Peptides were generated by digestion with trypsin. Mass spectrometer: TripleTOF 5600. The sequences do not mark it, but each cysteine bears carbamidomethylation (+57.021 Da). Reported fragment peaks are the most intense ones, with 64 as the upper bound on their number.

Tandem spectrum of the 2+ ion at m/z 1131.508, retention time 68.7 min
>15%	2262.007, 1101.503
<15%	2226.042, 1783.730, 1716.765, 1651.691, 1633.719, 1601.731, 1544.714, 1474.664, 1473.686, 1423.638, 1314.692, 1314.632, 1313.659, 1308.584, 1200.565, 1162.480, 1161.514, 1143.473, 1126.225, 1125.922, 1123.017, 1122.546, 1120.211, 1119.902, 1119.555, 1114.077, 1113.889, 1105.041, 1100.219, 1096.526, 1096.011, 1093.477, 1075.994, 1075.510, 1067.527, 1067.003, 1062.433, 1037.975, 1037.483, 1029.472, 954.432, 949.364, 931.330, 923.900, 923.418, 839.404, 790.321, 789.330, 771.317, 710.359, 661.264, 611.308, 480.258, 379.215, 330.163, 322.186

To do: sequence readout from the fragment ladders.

The precursor at m/z 1131.508, charge 2+, has a neutral mass of 2261.001 Da.

y series (read from the C-terminus; start 19.018, water plus a proton):
y2 322.186: +303.168 = a gap that may be F + R (this step gives no order)
y3 379.215: +57.029 = G
y4 480.258: +101.043 = T
y5 611.308: +131.050 = M
y6 710.359: +99.051 = V
y7 839.404: +129.045 = E
y8 954.432: +115.028 = D
y9 1101.503: +147.071 = F
y10 1200.565: +99.062 = V
y11 1313.659: +113.094 = L/I
y12 1473.686: +160.027 = C(+57.02)
y13 1544.714: +71.028 = A
y14 1601.731: +57.017 = G
y15 1716.765: +115.034 = D
MH+ exceeds the last y ion by 545.24, corresponding to a stretch of undetermined residues

The b series is read from the N-terminus and starts from a proton (1.007):
b(n) 330.163: +329.156 = a stretch of undetermined residues
b(n) 661.264: +331.101 = a stretch of undetermined residues
b(n) 789.330: +128.066 = a gap that may be Q, or A + G (this step gives no order)
b(n) 949.364: +160.034 = C(+57.02)
b(n) 1062.433: +113.069 = L/I
b(n) 1161.514: +99.081 = V
b(n) 1308.584: +147.070 = F

The complement of y 1716.765 lies 216.09 from b 330.163: a gap that may be D + T, or E + S (this step gives no order)

These steps get as far as {329.156}{216.09}DGACLVFDEVMTG{303.168}, leaving the gaps open. L stands for leucine or isoleucine, which have the same mass.

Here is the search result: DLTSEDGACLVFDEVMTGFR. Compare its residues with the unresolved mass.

Gap 329.156 -> DLT (329.159)
Gap 216.09 -> SE (216.075)
Gap 303.168 -> FR (303.170)
Total: 2260.998 Da calculated, 2261.001 Da from the precursor.

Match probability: 99%
Fragment assignments: 322.186 is y2 | 330.163 is b3 | 379.215 is y3 | 480.258 is y4 | 611.308 is y5 | 661.264 is b6 | 710.359 is y6 | 771.317 is b8-H2O | 789.330 is b8 | 839.404 is y7 | 923.418 is y16^2 | 931.330 is b9-H2O | 949.364 is b9 | 954.432 is y8 | 1062.433 is b10 | 1101.503 is y9 | 1161.514 is b11 | 1200.565 is y10 | 1308.584 is b12 | 1313.659 is y11 | 1473.686 is y12 | 1544.714 is y13 | 1601.731 is y14 | 1633.719 is b15-H2O | 1651.691 is b15 | 1716.765 is y15 | 2262.007 is prec